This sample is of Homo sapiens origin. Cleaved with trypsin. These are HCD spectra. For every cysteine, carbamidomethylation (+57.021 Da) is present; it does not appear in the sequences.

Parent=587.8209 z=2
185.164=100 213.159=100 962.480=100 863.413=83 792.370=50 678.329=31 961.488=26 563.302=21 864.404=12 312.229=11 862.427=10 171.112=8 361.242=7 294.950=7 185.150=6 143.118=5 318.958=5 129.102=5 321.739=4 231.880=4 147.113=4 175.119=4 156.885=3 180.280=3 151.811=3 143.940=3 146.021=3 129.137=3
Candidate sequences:
#1 VLVANN[Deamidated]SDTLK - confident, 98%
Theoretical neutral mass: 1173.6241 Da; Protein match: F-box/LRR-repeat protein 3 (FBXL3, Q9UKT7); Protein's organism: Homo sapiens; Order not shown by the fragments: V1-L2, S7-D8, T9-L10
Ion assignments:
185.164=100 [a2] 213.159=100 [b2] 962.480=100 [y9] 863.413=83 [y8] 792.370=50 [y7] 678.329=31 [y6] 961.488=26 [unassigned] 563.302=21 [y5] 864.404=12 [unassigned] 312.229=11 [b3] 862.427=10 [unassigned] 171.112=8 [int(VA)] 361.242=7 [y3] 294.950=7 [unassigned] 185.150=6 [unassigned] 143.118=5 [int(VA-28)] 318.958=5 [unassigned] 129.102=5 [y1-18] 321.739=4 [unassigned] 231.880=4 [unassigned] 147.113=4 [y1] 175.119=4 [unassigned] 156.885=3 [unassigned] 180.280=3 [unassigned] 151.811=3 [unassigned] 143.940=3 [unassigned] 146.021=3 [unassigned] 129.137=3 [unassigned]